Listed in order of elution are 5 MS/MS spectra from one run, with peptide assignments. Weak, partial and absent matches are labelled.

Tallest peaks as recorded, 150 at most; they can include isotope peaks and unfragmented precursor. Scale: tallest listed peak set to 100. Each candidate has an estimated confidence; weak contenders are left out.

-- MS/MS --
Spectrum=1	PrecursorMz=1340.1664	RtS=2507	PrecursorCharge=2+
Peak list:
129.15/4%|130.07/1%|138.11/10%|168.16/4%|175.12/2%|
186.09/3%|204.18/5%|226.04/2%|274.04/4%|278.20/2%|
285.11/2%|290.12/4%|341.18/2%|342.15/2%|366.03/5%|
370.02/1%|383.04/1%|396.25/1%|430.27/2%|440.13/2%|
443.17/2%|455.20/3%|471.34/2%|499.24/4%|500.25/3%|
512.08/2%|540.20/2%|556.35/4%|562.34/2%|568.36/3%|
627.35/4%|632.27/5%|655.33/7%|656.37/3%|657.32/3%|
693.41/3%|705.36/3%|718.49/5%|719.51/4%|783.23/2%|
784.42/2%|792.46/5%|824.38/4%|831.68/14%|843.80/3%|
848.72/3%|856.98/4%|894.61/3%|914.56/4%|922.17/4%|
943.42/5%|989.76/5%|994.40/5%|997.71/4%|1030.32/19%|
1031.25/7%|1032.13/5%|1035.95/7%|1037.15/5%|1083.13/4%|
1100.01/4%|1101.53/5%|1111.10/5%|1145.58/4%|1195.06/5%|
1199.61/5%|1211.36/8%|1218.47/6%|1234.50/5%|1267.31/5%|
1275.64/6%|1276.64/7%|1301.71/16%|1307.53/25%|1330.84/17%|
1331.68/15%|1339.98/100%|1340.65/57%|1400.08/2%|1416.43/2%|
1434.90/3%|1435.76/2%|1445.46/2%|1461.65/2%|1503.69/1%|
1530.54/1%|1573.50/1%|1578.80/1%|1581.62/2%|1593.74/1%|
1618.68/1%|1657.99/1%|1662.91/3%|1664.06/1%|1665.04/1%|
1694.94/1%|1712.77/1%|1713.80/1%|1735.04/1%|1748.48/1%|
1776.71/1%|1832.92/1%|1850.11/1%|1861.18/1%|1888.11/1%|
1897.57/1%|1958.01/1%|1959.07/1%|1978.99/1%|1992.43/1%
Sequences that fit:
1) KENALVQMADGSQAQLAMSHLNGHK selected as M+1, probability 95%
Bond coverage: 15 of 24
Labelled peaks: 1330.84: prec-H2O^2+ | 1211.36: y23^2+ | 655.33: b6 | 1275.64: y24^2+ | 994.40: y9 | 792.46: y7 | 627.35: a6 | 556.35: b5 | 129.15: y1-H2O | 914.56: b8 | 568.36: y5 | 656.37: b6 isotope | 705.36: y6 | 455.20: y4 | 1434.90: y13 | 783.23: b7 | 443.17: b4 | 1435.76: y13 isotope | 341.18: y3 | 1578.80: y15 | 1503.69: y14-H2O

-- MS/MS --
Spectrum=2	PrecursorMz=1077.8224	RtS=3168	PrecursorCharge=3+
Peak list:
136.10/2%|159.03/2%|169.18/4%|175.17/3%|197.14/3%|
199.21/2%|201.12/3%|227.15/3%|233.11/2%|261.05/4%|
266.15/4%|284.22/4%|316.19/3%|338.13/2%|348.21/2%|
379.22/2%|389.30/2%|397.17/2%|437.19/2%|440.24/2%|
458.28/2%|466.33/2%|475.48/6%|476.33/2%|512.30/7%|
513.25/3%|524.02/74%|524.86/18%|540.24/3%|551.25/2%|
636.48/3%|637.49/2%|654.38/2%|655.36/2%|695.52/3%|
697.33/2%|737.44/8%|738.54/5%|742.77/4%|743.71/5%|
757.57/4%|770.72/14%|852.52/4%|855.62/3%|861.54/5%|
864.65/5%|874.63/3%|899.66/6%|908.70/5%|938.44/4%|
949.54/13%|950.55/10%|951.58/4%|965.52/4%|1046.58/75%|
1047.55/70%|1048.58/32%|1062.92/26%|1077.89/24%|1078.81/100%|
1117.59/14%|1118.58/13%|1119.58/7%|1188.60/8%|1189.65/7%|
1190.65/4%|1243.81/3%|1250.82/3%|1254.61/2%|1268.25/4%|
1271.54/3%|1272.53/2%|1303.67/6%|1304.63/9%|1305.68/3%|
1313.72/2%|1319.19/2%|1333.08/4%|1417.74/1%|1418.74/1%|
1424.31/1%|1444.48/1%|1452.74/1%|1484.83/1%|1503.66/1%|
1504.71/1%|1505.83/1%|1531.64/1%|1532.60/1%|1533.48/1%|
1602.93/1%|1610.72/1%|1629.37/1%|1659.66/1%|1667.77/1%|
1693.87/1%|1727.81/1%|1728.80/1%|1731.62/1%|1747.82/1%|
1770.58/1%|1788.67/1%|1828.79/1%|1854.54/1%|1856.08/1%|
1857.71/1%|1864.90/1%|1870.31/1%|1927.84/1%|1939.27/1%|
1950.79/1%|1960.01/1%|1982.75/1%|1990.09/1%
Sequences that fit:
1) MESGYESSERN(deam)SSSPVSLDAAPPDSVNVYR, probability 75%
2) MESGYESSER(cit)NSSSPVSLDAAPPDSVNVYR, probability 5%
These differ only in where the modification sits.
Labelled peaks (best match): 1046.58: y9 | 524.02: y9^2+ | 1117.59: y10 | 949.54: y8 | 737.44: y6 | 1188.60: y11 | 899.66: b17-H2O^2+ | 1303.67: y12 | 475.48: y8^2+ | 738.54: y6 isotope | 1268.25: y24^2+ | 261.05: b2 | 852.52: y7 | 175.17: y1 | 1271.54: b11 | 636.48: b11^2+ | 540.24: a5 | 551.25: y4 | 338.13: y2 | 437.19: y3 | 233.11: a2 | 136.10: Y immonium | 348.21: b3 | 697.33: b6 | 1272.53: b11 isotope | 1532.60: b14 | 1533.48: b14 isotope

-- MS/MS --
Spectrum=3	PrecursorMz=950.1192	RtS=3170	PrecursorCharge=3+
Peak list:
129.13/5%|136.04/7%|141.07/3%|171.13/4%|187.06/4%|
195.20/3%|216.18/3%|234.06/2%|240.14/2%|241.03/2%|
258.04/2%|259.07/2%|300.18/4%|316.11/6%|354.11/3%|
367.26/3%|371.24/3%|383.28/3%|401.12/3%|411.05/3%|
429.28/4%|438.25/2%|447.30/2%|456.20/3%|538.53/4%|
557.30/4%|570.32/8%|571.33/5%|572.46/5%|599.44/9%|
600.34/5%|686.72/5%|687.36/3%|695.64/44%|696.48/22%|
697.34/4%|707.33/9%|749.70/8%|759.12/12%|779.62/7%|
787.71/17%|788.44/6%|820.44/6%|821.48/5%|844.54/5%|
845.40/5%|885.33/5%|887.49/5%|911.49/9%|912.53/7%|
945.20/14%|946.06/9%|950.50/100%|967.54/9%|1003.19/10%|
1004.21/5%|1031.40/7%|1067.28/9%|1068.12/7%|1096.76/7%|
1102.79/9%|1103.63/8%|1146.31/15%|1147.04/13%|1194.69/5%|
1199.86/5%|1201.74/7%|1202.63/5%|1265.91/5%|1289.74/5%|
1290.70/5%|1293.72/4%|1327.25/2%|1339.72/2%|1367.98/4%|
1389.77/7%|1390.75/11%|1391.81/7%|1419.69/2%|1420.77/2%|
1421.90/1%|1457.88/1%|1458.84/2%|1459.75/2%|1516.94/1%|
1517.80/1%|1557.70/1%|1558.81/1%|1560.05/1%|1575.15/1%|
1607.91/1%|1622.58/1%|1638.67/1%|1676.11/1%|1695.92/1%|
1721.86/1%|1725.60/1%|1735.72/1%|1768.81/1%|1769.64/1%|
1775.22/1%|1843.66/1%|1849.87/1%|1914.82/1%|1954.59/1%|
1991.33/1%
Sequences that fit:
1) IGEEQSAEDAEDGPPELLFIHGGHTAK selected as M+1, probability 50%
Labelled peaks: 787.71: y15^2+ | 1146.31: y22^2+ | 945.20: y18^2+ | 759.12: y14^2+ | 1102.79: y21^2+ | 1067.28: y20^2+ | 967.54: y9 | 707.33: y7 | 570.32: y6 | 820.44: y8 | 845.40: y16^2+ | 129.13: y1-H2O | 557.30: b5 | 429.28: b4 | 1367.98: y26^2+ | 300.18: b3 | 171.13: b2 | 687.36: a7 | 456.20: y4 | 354.11: y7^2+ | 401.12: a4 | 438.25: y4-H2O | 1420.77: y13 isotope | 1419.69: y13 | 1516.94: y14

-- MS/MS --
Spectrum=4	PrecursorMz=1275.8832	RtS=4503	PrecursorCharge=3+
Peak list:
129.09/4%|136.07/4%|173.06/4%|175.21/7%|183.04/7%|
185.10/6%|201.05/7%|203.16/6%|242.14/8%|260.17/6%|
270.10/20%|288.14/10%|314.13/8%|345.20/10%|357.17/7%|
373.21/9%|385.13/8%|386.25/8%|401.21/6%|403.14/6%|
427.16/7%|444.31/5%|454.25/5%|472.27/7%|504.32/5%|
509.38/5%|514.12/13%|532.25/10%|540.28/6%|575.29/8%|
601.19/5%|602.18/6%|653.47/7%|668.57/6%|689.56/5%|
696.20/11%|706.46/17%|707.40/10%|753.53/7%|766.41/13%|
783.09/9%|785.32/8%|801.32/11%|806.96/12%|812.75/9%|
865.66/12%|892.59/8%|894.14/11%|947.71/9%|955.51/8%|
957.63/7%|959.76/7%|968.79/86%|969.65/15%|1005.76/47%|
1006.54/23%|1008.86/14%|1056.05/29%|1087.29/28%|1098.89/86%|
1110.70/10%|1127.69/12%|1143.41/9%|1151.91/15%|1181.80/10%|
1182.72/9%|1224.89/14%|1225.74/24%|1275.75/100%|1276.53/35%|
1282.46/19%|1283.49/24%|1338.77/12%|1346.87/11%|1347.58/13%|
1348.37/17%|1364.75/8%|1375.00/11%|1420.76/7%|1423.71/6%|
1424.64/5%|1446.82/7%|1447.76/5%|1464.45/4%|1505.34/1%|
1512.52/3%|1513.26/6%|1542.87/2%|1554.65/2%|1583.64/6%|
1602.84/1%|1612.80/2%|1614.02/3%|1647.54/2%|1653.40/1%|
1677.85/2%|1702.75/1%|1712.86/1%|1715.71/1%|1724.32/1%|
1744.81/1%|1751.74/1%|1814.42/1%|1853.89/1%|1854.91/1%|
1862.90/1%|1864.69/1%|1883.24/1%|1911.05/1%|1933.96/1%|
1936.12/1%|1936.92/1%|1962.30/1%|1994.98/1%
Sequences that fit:
1) EAEDSPGDPSFQDFEYPEYDDYRAEAFLHQQK selected as M+2, probability 60%
2) EAEDSPGDPSFQ(deam)DFEYPEYDDYRAEAFLHQQK selected as M+1, probability 40%
Either deamidation, or the instrument picked a heavier isotope.
Labelled peaks (best match): 1005.76: y16^2+ | 1087.29: y17^2+ | 1282.46: y20^2+ | 1151.91: y18^2+ | 1224.89: y19^2+ | 1347.58: a13 | 514.12: b5-H2O | 696.20: y11^2+ | 801.32: b8 | 1346.87: y21^2+ | 532.25: b5 | 385.13: y3-H2O | 653.47: y5 | 753.53: y12^2+ | 183.04: b2-H2O | 201.05: b2 | 427.16: b4-H2O | 540.28: y4 | 403.14: y3 | 601.19: a6 | 173.06: a2 | 129.09: y1-H2O | 136.07: Y immonium

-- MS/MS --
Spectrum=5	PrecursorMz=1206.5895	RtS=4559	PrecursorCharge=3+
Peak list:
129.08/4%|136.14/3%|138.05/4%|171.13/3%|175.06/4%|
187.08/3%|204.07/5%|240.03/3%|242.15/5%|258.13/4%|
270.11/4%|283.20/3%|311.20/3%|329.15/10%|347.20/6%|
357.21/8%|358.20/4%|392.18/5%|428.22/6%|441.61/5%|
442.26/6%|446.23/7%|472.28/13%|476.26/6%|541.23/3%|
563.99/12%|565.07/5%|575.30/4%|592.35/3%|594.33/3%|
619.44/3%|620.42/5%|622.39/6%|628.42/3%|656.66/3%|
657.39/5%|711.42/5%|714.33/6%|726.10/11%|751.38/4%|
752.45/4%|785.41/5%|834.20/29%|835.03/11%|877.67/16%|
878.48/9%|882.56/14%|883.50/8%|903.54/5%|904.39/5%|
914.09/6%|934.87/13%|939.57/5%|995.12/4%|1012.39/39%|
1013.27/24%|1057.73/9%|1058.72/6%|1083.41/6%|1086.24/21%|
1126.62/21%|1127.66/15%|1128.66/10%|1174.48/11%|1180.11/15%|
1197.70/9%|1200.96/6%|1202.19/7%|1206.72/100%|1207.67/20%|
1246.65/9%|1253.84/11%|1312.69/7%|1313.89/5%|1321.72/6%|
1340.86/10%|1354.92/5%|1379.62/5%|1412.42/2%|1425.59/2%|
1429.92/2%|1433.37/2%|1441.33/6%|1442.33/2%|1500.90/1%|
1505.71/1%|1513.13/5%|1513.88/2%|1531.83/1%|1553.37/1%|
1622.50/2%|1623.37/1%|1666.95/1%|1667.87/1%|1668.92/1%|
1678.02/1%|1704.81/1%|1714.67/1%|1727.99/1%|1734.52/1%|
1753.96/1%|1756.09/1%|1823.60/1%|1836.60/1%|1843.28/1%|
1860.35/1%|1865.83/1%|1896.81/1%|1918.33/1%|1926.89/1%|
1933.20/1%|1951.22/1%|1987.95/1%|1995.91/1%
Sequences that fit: none found

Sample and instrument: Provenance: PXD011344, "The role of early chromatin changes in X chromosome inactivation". Taxon: Mus musculus. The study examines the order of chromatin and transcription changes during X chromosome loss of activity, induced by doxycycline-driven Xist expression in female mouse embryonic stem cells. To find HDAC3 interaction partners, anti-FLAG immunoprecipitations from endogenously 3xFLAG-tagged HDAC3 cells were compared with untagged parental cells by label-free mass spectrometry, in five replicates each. Proteolysis: trypsin. Measured on Orbitrap Fusion (HCD). The fragment scans are low resolution (about ±0.5 m/z).